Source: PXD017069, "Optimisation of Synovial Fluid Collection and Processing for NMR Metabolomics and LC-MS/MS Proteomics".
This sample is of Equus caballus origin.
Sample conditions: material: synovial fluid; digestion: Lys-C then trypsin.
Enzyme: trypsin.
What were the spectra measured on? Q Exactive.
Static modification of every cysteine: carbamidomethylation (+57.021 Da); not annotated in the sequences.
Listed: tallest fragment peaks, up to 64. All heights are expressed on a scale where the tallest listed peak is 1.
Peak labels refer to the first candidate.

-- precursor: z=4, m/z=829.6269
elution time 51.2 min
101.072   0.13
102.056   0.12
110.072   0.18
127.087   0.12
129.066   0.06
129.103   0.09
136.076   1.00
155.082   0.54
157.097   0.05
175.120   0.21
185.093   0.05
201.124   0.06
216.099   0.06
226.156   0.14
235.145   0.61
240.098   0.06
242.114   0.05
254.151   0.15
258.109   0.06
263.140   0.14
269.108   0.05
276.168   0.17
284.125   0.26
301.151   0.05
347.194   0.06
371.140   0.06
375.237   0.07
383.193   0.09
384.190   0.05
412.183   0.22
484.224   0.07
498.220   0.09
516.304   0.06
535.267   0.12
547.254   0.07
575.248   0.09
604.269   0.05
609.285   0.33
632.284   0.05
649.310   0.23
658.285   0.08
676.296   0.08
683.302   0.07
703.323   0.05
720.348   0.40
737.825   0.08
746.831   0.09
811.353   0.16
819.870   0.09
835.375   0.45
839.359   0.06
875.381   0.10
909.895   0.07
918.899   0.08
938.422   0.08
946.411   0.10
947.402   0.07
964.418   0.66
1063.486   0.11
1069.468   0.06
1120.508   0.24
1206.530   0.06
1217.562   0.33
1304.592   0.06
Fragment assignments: {"136.08": "imm(Y)", "964.42": "y_8", "235.15": "a_2", "155.08": "int. PG", "835.38": "y_7", "720.35": "y_6", "1217.56": "y_11", "609.29": "y_11^2+", "284.13": "int. PGE", "1120.51": "y_10", "649.31": "y_5", "412.18": "int. PGEQ", "175.12": "y_1", "110.07": "imm(H)", "276.17": "y_2", "254.15": "int. PGV", "263.14": "b_2", "101.07": "imm(Q)", "535.27": "y_4", "127.09": "int. PG-CO", "102.06": "imm(E)", "1063.49": "y_9", "946.41": "y_8-H2O", "575.25": "int. PGEQY", "383.19": "int. PGVE", "129.10": "int. GV-CO", "498.22": "int. PGVED", "938.42": "b_8", "676.30": "int. PGEQYT", "375.24": "y_3", "201.12": "int. VT", "258.11": "int. EQ", "216.10": "int. SQ", "1304.59": "y_12", "240.10": "int. EQ-H2O", "242.11": "int. SPG", "269.11": "int. MH", "157.10": "int. GV", "632.28": "y_5-NH3", "703.32": "y_6-NH3", "185.09": "int. SP"}
Sequence: VYPGEQYTYVMHASQEQSPGVEDANCVTR, 0.99
Modified residues: only the fixed ones; Molecular formula: C141H211N39O50S2; Mass error: +5.3 ppm; Cleavages seen: 14 of 28; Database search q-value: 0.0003; From protein: Ceruloplasmin (CP, F6PQ46); Protein's organism: Equus caballus; Residues the ladder does not order: V1-Y2, P3-T8, Y9-Q17